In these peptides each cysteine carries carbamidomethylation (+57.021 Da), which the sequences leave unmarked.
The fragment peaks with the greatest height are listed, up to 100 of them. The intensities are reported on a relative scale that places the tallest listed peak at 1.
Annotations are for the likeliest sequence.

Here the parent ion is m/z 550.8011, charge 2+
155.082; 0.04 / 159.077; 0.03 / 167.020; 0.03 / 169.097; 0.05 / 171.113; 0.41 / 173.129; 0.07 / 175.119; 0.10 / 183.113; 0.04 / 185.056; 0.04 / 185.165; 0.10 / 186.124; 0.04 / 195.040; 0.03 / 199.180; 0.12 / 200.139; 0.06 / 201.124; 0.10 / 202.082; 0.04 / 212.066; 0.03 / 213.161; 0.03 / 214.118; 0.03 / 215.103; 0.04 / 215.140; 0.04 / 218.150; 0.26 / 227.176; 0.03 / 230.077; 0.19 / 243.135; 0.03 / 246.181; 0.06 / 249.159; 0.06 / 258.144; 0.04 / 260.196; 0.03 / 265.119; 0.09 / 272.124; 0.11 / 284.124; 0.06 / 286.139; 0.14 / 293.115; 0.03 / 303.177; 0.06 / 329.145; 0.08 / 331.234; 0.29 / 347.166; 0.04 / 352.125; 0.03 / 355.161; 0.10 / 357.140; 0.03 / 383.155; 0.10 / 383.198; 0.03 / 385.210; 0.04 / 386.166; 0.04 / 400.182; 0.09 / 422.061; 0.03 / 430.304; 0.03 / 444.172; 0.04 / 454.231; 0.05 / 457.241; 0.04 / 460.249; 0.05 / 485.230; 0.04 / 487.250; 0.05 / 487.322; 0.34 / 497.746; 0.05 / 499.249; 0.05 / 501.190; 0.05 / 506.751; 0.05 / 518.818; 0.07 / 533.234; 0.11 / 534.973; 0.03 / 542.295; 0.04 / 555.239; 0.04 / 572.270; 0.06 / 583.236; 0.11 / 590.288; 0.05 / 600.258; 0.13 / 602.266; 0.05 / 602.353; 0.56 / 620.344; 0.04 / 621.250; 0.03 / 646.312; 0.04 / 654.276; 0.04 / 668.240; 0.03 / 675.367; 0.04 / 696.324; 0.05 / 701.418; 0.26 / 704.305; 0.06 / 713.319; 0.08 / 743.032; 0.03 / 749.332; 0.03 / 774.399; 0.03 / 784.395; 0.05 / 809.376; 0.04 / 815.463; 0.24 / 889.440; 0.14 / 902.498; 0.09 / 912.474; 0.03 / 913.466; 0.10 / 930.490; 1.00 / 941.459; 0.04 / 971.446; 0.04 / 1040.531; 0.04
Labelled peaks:
| m/z | ion |
|---|---|
| 171.113 | b2+ |
| 185.165 | VI-CO internal |
| 186.124 | NV-CO internal |
| 200.139 | y2-H2O+ |
| 201.124 | y2-NH3+ |
| 202.082 | DN-CO internal |
| 213.161 | VI internal |
| 214.118 | NV internal |
| 215.103 | VD internal |
| 218.150 | y2+ |
| 230.077 | DN internal |
| 258.144 | a3+ |
| 272.124 | VN(+0.98)G internal |
| 286.139 | b3+ |
| 329.145 | VDN internal |
| 331.234 | y3+ |
| 383.155 | b4-NH3+ |
| 385.210 | N(+0.98)GVI internal |
| 386.166 | NVN(+0.98)G internal |
| 400.182 | b4+ |
| 430.304 | y4+ |
| 444.172 | DNVN(+0.98) internal |
| 487.322 | y5+ |
| 499.249 | b5+ |
| 602.353 | y6+ |
| 654.276 | b7-NH3+ |
| 701.418 | y7+ |
| 815.463 | y8+ |
| 912.474 | y9-H2O+ |
| 913.466 | y9-NH3+ |
| 930.490 | y9+ |
First choice: AVDNVN(+0.98)GVIAK (very high)
Modifications: deamidation on N6
Molecular formula: C47H81N13O17
Share of listed intensity explained: 60%
Protein match: Enolase (eno, O66778)
Taxon: Aquifex aeolicus
Neutral mass: 1099.588 Da

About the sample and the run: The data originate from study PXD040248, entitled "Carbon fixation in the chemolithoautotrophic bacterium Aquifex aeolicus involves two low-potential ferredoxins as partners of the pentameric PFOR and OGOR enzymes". This one is from Aquifex aeolicus. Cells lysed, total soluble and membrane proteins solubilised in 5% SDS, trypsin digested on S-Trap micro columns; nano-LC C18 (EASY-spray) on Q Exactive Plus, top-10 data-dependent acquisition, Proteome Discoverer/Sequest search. Experimental condition: strain: VF5; material: cells; medium: SME mineral medium with thiosulfate under H2/CO2; time: late exponential phase; extract: total protein extract (5% SDS), S-Trap digestion. Enzyme: trypsin. Method used for fragmentation: HCD.